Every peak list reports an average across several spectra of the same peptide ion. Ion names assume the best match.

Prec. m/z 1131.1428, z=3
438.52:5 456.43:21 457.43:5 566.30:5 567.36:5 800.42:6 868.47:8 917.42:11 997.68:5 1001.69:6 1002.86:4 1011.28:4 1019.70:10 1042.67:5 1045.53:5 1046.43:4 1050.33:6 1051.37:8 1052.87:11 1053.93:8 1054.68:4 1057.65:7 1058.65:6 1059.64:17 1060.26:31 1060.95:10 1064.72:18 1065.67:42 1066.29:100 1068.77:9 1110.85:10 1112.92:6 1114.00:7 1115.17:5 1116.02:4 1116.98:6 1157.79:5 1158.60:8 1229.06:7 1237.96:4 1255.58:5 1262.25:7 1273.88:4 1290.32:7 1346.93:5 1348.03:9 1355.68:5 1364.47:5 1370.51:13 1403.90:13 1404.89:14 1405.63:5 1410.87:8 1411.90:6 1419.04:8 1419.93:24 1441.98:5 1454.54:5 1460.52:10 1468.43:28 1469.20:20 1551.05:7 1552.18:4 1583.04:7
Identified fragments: 456.43 = y4; 457.43 = y4 13C; 566.30 = y5-18; 800.42 = b8-18; 868.47 = y8; 917.42 = b9; 997.68 = y9; 1059.64 = y17^2+; 1060.26 = b18-18^2+ or b18-17^2+; 1068.77 = b18^2+; 1116.98 = y18^2+; 1237.96 = y20^2+; 1255.58 = y11; 1348.03 = b23^2+; 1355.68 = b24-98^2+; 1370.51 = y12; 1404.89 = b24^2+; 1419.93 = b25-98^2+; 1460.52 = y25^2+
Assignment: (me2)-TNDLSTSAVQ(deam)LDEFHS(ph)S(ph)DEEEGNLQPSPK(me2)
Confidence in the match: confident
Monoisotopic mass: 3390.4066 Da
Share of listed intensity explained: 31%
Bond coverage: 11 of 28
Stretches of unproven order: T1-L4, S5-V9, Q10-L11, E13-S17, G22-N23, P26-K29

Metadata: The biological source of the sample is Arabidopsis thaliana. The peptide ions were fragmented by CID. Expect fragment mass errors of up to 0.5 m/z.